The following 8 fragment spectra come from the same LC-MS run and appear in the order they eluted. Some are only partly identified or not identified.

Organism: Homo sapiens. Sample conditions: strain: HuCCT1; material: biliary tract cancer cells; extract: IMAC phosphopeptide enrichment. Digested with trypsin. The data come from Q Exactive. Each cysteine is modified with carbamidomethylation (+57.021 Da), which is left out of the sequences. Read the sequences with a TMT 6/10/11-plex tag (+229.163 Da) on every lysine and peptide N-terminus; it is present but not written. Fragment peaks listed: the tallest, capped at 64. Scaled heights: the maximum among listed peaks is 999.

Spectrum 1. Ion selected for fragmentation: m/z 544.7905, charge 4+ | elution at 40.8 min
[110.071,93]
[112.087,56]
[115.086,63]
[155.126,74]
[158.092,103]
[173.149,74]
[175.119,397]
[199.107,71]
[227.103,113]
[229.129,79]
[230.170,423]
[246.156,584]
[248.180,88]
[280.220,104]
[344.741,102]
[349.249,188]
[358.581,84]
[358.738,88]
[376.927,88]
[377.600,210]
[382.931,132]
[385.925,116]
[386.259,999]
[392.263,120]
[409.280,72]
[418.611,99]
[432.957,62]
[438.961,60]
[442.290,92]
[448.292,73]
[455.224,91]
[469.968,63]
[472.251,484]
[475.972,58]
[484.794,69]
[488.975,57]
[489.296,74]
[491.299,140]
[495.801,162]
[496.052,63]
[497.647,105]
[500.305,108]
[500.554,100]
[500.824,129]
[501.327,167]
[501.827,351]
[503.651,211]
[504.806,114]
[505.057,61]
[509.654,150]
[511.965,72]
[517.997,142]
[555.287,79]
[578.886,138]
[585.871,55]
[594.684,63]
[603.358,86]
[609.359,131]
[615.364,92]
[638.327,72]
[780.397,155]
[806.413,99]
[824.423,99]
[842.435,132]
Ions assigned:
- y1, 175.119
- y2, 246.156
- y4, 472.251
- b2++, 358.738
- b3+++, 358.581
- y1-NH3, 158.092
- y2-NH3, 229.129
- y4-NH3, 455.224
- y5-H3PO4, 555.287
- y8-H3PO4, 824.423
- b4-H3PO4++, 578.886
- R-NH3 immonium, 112.087
- tag ion, 230.170
Possible peptides: {"KEKT[Phospho]PATT[Phospho]PEAR": "90%", "KEKT[Phospho]PAT[Phospho]TPEAR": "5%"}

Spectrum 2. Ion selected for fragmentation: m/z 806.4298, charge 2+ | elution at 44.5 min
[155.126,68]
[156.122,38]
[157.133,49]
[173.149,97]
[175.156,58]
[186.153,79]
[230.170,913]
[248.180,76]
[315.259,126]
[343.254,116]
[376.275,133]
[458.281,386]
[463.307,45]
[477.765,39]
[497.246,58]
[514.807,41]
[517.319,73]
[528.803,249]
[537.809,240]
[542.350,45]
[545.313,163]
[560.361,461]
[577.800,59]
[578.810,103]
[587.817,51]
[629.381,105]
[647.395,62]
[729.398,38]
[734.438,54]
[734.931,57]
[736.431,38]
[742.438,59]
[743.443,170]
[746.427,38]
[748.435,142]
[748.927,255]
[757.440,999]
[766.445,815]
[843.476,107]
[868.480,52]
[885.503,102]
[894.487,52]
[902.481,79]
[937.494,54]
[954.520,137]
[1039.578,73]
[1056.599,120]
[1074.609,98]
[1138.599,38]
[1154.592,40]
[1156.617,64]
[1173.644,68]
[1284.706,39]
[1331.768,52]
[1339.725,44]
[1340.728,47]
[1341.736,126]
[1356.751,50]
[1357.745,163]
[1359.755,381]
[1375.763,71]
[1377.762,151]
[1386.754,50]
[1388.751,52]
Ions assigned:
- y1, 376.275
- y2, 463.307
- y3, 560.361
- b1, 343.254
- b2, 458.281
- b3, 545.313
- b5, 729.398
- b6, 885.503
- y3-H2O, 542.350
- y4-H3PO4, 629.381
- y8-H3PO4, 1056.599
- y8-H3PO4++, 528.803
- b6-NH3, 868.480
- b7-H3PO4, 954.520
- b7-H3PO4++, 477.765
- b9-H3PO4, 1138.599
- a1, 315.259
- a3, 517.319
- prec-H3PO4++, 757.440
- tag ion, 230.170
Possible peptides: {"LDSPSRS[Phospho]PSK": "99%"}

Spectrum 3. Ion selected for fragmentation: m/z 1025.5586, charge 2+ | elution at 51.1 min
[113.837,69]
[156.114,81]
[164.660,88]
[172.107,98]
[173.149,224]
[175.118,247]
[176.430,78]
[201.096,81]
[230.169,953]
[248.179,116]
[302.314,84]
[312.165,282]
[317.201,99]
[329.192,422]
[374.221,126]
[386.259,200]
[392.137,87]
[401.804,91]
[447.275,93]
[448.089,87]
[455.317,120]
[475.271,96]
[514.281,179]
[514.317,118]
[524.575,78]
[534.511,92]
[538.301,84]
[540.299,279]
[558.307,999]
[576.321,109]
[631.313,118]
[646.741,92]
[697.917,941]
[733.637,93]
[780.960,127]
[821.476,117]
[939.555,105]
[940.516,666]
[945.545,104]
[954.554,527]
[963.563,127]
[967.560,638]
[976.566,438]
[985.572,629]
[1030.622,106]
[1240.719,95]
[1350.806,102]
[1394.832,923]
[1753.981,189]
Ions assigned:
- y1, 175.118
- y3, 329.192
- y6, 631.313
- y9, 940.516
- y11, 1394.832
- y11++, 697.917
- b1, 317.201
- b2, 374.221
- b3, 475.271
- y3-NH3, 312.165
- b4-H3PO4, 558.307
- a3, 447.275
- prec-H3PO4++, 976.566
- PK internal, 455.317
- tag ion, 230.169
Possible peptides: {"SGTT[Phospho]PKPVINSTPGR": "99%"}

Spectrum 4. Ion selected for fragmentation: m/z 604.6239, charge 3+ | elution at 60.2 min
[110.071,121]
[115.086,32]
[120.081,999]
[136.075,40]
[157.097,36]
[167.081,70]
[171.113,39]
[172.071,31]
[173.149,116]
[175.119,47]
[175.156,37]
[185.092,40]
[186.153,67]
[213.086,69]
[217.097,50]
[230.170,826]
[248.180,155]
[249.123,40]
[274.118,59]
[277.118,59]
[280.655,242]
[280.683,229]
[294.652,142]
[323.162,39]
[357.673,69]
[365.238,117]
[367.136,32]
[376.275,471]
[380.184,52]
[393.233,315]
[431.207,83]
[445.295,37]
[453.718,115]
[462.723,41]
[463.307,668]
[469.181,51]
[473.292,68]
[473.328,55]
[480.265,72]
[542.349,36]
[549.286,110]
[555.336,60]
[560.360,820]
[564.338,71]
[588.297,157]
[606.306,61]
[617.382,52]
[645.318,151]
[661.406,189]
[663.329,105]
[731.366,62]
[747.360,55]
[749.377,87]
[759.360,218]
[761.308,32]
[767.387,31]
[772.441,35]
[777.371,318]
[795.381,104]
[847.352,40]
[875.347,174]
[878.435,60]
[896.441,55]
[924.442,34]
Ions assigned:
- y1, 376.275
- y2, 463.307
- y3, 560.360
- y3++, 280.683
- y4, 661.406
- b1, 393.233
- b2, 480.265
- b5, 761.308
- b6, 875.347
- y2-H2O, 445.295
- y3-H2O, 542.349
- y5-H2O, 772.441
- b3-H3PO4, 549.286
- b4-H3PO4, 606.306
- b5-H3PO4, 663.329
- b6-H3PO4, 777.371
- b7-H3PO4, 924.442
- a1, 365.238
- a6, 847.352
- PS-CO internal, 157.097
- PS-H2O internal, 167.081
- GN internal, 172.071
- PS internal, 185.092
- FE-CO internal, 249.123
- FE internal, 277.118
- F immonium, 120.081
- Y immonium, 136.075
- tag ion, 230.170
Possible peptides: {"YSS[Phospho]GGNFETPSK": "95%"}

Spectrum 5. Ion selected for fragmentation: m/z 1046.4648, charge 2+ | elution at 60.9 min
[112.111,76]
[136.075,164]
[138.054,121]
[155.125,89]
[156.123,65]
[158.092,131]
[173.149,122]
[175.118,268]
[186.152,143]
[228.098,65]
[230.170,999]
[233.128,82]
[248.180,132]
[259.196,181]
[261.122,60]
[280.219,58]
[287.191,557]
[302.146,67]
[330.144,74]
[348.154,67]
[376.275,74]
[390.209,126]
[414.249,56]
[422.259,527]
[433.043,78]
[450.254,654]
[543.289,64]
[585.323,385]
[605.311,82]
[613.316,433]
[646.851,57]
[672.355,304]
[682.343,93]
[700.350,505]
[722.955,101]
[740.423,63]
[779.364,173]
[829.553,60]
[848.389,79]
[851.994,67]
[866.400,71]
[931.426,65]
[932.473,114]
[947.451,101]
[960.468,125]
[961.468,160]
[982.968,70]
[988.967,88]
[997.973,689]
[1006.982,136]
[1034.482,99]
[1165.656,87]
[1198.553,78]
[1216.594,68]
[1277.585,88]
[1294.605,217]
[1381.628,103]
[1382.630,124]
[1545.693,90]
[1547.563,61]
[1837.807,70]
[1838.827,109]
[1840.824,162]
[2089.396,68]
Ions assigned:
- y1, 175.118
- y4, 390.209
- y9, 779.364
- b1, 287.191
- b2, 450.254
- b3, 613.316
- b4, 700.350
- b6, 960.468
- y1-NH3, 158.092
- y3-NH3, 302.146
- y10-H3PO4, 848.389
- y11-H3PO4, 947.451
- y12-H3PO4, 1034.482
- y14-H3PO4, 1294.605
- y15-H3PO4, 1381.628
- b4-H2O, 682.343
- a1, 259.196
- a2, 422.259
- a3, 585.323
- a4, 672.355
- a6, 932.473
- PY-CO internal, 233.128
- PY internal, 261.122
- YSP-H2O internal, 330.144
- YSP internal, 348.154
- Y immonium, 136.075
- tag ion, 230.170
- y15-H3PO4 M+1, 1382.630
Possible peptides: {"GYYSPYSVS[Phospho]GSGSTAGSR": "50%", "GYYSPYS[Phospho]VSGSGSTAGSR": "45%"}

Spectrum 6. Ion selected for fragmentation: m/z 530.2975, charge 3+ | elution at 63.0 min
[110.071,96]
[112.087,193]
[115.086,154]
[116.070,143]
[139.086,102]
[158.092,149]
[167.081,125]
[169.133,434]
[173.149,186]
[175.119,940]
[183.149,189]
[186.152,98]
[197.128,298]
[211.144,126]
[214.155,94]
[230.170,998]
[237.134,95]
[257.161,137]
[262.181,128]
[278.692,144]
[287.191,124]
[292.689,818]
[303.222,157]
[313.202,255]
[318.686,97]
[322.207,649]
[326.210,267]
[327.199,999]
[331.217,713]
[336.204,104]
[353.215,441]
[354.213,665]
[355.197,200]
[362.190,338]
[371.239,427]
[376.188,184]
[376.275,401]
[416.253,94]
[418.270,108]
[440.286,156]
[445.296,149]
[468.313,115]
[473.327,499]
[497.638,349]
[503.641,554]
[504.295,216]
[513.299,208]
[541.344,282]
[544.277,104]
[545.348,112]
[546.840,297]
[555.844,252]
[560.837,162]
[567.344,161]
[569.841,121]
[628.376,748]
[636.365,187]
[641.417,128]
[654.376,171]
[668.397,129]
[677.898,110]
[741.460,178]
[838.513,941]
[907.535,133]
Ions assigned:
- y1, 175.119
- y3, 371.239
- y5, 541.344
- y6, 628.376
- y7, 741.460
- y8, 838.513
- b1, 331.217
- b3++, 292.689
- b4++, 376.188
- y1-NH3, 158.092
- y2-NH3, 257.161
- y3-NH3, 354.213
- y9-H3PO4, 907.535
- b3-NH3, 567.344
- b4-H3PO4++, 327.199
- b8-H3PO4++, 504.295
- b8-H2O++, 544.277
- b9-H3PO4++, 560.837
- a1, 303.222
- prec-H3PO4+++, 497.638
- PV-CO internal, 169.133
- PL-CO internal, 183.149
- PV internal, 197.128
- PL internal, 211.144
- PLSG internal, 355.197
- R-NH3 immonium, 112.087
- tag ion, 230.170
Possible peptides: {"TPRS[Phospho]PLSGIPVR": "99%"}

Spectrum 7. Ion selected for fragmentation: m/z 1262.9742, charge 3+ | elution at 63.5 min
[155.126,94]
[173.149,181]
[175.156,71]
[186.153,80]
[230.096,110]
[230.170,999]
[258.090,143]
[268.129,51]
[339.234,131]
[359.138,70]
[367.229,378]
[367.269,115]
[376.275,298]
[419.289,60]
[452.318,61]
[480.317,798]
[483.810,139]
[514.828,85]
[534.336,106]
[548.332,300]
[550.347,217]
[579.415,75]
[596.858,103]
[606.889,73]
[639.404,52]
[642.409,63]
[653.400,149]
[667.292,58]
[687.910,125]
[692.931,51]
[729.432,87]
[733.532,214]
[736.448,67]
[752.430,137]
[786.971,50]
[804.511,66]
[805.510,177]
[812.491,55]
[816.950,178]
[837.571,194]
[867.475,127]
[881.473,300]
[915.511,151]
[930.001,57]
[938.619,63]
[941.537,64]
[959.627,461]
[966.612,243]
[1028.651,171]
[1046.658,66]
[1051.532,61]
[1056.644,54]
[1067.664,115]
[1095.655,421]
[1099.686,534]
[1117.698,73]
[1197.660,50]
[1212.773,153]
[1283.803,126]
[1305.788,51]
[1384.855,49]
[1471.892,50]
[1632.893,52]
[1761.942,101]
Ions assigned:
- y1, 376.275
- y2, 733.532
- y2++, 367.269
- y4, 959.627
- y6, 1197.660
- b1, 367.229
- b2, 480.317
- b3, 837.571
- b3++, 419.289
- b4, 966.612
- b4++, 483.810
- b5, 1095.655
- b5++, 548.332
- b6++, 596.858
- b7, 1305.788
- b7++, 653.400
- y5-H3PO4, 1028.651
- y5-H3PO4++, 514.828
- y6-H3PO4, 1099.686
- y6-H3PO4++, 550.347
- y7-H3PO4, 1212.773
- y7-H3PO4++, 606.889
- y8-H3PO4, 1283.803
- y8-H3PO4++, 642.409
- y9-H3PO4, 1384.855
- y9-H3PO4++, 692.931
- y10-H3PO4, 1471.892
- y10-H3PO4++, 736.448
- y11-H3PO4++, 786.971
- y13-H3PO4++, 915.511
- b8-H3PO4++, 687.910
- b9-H3PO4++, 752.430
- b10-H3PO4, 1632.893
- b10-H3PO4++, 816.950
- b11-H3PO4, 1761.942
- b11-H3PO4++, 881.473
- b12-H3PO4++, 930.001
- a1, 339.234
- a2, 452.318
- a4, 938.619
- a5, 1067.664
- PC-CO internal, 230.096
- PC internal, 258.090
- PCT internal, 359.138
- IKEE internal, 729.432
- tag ion, 230.170
Possible peptides: {"HIKEEPLS[Phospho]EEEPCTSTAIAS[Phospho]PEKK": "99%"}

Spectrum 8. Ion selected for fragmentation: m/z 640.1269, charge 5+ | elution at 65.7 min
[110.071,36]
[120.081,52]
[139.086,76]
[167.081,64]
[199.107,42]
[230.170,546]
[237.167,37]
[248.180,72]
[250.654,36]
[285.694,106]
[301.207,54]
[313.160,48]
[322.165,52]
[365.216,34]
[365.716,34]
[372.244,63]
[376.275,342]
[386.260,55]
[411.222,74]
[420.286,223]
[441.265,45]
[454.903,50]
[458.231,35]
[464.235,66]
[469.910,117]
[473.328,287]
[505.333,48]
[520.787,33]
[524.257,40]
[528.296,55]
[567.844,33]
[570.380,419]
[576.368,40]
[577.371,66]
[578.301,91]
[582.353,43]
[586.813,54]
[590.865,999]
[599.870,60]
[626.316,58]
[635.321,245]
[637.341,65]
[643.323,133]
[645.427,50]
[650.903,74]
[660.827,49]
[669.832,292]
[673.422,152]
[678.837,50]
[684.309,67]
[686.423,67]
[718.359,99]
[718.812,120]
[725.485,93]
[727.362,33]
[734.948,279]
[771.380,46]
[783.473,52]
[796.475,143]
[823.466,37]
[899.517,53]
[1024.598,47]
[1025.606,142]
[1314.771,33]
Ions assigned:
- y1, 376.275
- y2, 473.328
- y2++, 237.167
- y3, 570.380
- y3++, 285.694
- y5, 796.475
- y6++, 577.371
- y7++, 650.903
- y8++, 686.423
- y9++, 734.948
- y10++, 783.473
- b1, 301.207
- b2, 372.244
- b10++, 684.309
- b3-H3PO4, 441.265
- b4-H3PO4, 528.296
- b5-H3PO4, 643.323
- b6-H3PO4, 771.380
- b8-H3PO4++, 520.787
- b9-H3PO4++, 578.301
- b10-H3PO4++, 635.321
- FK internal, 505.333
- AFK internal, 576.368
- PAFK internal, 673.422
- PAFKPE internal, 899.517
- F immonium, 120.081
- tag ion, 230.170
Possible peptides: {"AAS[Phospho]SDQLRDNS[Phospho]PPPAFKPEPPK": "75%", "AASS[Phospho]DQLRDNS[Phospho]PPPAFKPEPPK": "20%"}